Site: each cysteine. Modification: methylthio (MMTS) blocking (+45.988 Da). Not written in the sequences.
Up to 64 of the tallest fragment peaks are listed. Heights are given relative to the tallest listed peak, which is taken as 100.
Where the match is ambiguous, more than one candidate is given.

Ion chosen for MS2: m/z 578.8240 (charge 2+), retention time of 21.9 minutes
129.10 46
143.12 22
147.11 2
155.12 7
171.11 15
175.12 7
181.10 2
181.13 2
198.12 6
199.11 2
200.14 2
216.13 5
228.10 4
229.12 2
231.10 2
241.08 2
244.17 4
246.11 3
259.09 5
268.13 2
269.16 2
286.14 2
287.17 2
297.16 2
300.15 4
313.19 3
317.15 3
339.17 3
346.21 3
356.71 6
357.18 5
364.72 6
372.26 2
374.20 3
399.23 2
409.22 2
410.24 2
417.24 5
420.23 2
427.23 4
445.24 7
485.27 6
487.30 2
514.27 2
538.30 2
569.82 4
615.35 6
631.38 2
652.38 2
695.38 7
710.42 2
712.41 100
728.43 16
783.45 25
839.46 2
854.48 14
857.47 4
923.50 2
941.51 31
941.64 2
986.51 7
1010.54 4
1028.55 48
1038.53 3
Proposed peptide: KSSAAPGAALQR, 0.99
Error: -2.2 ppm
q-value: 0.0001
Organism: Marchantia polymorpha
Residues whose order the peaks leave open: S3-A4, G7-A8, A9-Q11
What each peak is:
175.12 y1
198.12 b2-H2O
199.11 b2-NH3
216.13 b2
228.10 internal-SSA-H2O
246.11 internal-SSA
286.14 b3-NH3
297.16 internal-AAPG
313.19 internal-ALQ
317.15 internal-SSAA
346.21 a4
356.71 y7²⁺
357.18 b4-NH3
374.20 b4
399.23 y3-NH3
410.24 internal-PGAAL
417.24 a5
427.23 b5-H2O
445.24 b5
487.30 y4
538.30 internal-PGAALQ
569.82 p-H2O²⁺
615.35 y6
695.38 y7-NH3
712.41 y7
783.45 y8
923.50 y10-H2O
941.51 y10
1010.54 y11-H2O
1028.55 y11

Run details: Biological source: Marchantia polymorpha. Enzymatic digestion was performed using trypsin. MS/MS on Orbitrap Exploris 480, fragmentation by HCD.